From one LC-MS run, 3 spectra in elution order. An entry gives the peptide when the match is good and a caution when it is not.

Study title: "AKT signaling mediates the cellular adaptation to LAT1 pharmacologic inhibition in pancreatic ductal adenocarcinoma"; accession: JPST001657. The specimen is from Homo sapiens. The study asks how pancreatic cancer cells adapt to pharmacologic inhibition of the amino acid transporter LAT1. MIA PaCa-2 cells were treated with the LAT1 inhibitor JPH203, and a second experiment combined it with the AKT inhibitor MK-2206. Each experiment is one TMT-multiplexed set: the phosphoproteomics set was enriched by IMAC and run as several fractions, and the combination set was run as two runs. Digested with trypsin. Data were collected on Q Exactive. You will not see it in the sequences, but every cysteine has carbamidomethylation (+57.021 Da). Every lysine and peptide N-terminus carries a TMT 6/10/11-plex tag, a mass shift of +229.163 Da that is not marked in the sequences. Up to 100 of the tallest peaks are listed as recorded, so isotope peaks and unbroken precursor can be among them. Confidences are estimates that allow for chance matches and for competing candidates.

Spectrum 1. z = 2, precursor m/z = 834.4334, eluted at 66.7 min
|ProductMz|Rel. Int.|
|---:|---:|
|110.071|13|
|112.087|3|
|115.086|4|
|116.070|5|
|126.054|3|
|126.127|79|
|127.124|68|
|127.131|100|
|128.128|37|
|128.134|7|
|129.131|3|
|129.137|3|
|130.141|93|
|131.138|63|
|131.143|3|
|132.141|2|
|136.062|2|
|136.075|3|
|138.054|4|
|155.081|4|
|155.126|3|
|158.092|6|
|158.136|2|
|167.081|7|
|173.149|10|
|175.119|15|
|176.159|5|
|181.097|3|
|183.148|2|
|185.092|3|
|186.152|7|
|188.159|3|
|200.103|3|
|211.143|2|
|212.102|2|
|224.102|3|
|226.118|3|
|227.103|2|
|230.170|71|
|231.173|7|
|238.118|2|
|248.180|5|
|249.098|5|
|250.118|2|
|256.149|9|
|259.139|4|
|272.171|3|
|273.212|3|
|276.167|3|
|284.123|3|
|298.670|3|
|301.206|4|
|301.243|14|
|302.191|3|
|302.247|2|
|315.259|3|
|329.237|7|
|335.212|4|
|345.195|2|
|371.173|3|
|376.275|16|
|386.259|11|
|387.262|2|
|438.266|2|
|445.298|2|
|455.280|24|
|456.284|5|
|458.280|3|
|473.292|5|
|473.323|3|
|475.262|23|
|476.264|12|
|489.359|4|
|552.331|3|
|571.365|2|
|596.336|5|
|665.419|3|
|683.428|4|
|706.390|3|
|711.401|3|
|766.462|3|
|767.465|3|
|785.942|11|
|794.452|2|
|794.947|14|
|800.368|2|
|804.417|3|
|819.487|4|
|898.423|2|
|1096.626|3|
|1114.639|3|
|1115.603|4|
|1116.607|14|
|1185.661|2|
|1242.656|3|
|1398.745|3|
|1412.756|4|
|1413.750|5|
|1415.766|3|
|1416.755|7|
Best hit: VGS(ph)PLTLTDAQTR (95%)
Modifications: phosphorylation on S3
Taxon: Homo sapiens
Stretches of unproven order: P4-T6, L7-D9, A10-Q11
Ions assigned:
112.09,imm(R-NH3)
126.13,reporter ion
127.12,reporter ion
127.13,reporter ion
128.13,reporter ion
128.13,reporter ion
129.13,reporter ion
129.14,reporter ion
130.14,reporter ion
131.14,reporter ion
131.14,reporter ion
132.14,reporter ion isotope
158.09,y1-NH3
175.12,y1
230.17,intact tag
231.17,intact tag isotope
259.14,y2-NH3
276.17,y2
301.24,a1
302.25,a1 isotope
329.24,b1
386.26,b2
387.26,b2 isotope
455.28,b3-H3PO4
456.28,b3-H3PO4 isotope
475.26,y4
476.26,y4 isotope
552.33,b4-H3PO4
665.42,b5-H3PO4
766.46,b6-H3PO4
804.42,y7
1115.60,y10

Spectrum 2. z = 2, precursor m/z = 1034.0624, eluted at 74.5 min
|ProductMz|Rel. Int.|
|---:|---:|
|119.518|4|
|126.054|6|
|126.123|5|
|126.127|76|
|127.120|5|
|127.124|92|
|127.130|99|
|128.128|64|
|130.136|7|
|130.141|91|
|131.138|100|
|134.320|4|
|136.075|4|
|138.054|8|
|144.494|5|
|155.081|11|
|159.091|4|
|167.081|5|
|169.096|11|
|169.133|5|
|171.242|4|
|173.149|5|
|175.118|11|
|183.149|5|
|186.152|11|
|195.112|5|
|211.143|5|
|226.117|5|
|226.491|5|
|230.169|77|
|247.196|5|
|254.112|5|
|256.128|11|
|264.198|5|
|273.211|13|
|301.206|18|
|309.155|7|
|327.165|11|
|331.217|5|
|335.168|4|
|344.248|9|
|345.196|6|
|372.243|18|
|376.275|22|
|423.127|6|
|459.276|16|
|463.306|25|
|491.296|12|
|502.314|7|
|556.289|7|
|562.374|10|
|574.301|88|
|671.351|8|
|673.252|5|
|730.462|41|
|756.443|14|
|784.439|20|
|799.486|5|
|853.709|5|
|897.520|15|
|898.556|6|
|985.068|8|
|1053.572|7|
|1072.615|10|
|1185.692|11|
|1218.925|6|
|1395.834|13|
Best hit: AASDPLLSSVS(ph)PAVSK (95%)
Modifications: phosphorylation on S11
Taxon: Homo sapiens
Stretches of unproven order: S8-S11, P12-A13
Ions assigned:
126.12,reporter ion
126.13,reporter ion
127.12,reporter ion
127.12,reporter ion
127.13,reporter ion
128.13,reporter ion
130.14,reporter ion
130.14,reporter ion
131.14,reporter ion
169.10,int. PA
183.15,int. PL-CO
211.14,int. PL
230.17,intact tag
273.21,a1
301.21,b1
344.25,a2
372.24,b2
376.28,y1
459.28,b3
463.31,y2
556.29,b4-H2O
562.37,y3
574.30,b4
671.35,b5
730.46,y5
756.44,a6
784.44,b6
799.49,y6-H3PO4
897.52,b7
898.56,y7-H3PO4
985.07,p-H3PO4++
1053.57,b9-H2O
1072.62,y9-H3PO4
1185.69,y10-H3PO4
1395.83,y12-H3PO4

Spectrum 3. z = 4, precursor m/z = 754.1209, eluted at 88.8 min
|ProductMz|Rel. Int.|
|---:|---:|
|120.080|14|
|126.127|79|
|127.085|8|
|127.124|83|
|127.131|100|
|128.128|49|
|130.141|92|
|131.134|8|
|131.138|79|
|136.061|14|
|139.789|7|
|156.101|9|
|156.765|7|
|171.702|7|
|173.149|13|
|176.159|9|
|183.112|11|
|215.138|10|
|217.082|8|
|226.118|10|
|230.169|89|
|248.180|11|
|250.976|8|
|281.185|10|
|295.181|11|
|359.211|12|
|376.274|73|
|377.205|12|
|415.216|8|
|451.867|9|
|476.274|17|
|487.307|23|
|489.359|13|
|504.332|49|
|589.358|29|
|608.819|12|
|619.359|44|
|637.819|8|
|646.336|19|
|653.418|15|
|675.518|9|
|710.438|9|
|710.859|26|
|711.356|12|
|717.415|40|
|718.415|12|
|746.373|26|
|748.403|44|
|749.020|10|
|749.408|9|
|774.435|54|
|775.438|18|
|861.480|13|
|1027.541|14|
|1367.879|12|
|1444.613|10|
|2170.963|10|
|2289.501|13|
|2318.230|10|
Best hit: M(ox)VIQGPSS(ph)PQGEAMVTDVLEDQK (70%); M(ox)VIQGPS(ph)SPQGEAMVTDVLEDQK (20%); M(ox)VIQGPSSPQGEAMVT(ph)DVLEDQK (5%)
Taxon: Homo sapiens
Ions assigned (best match):
126.13,reporter ion
127.12,reporter ion
127.13,reporter ion
128.13,reporter ion
130.14,reporter ion
131.13,reporter ion
131.14,reporter ion
217.08,int. TD
226.12,int. PQ
230.17,intact tag
376.27,y1
377.21,b1
415.22,int. VTDV
476.27,b2
487.31,y2-NH3
504.33,y2
589.36,b3
619.36,y3
653.42,b4-CH4SO
710.44,b5-CH4SO
717.42,b4
718.42,b4 isotope
748.40,y4
749.41,y4 isotope
774.44,b5
775.44,b5 isotope
861.48,y5
1027.54,b8-H3PO4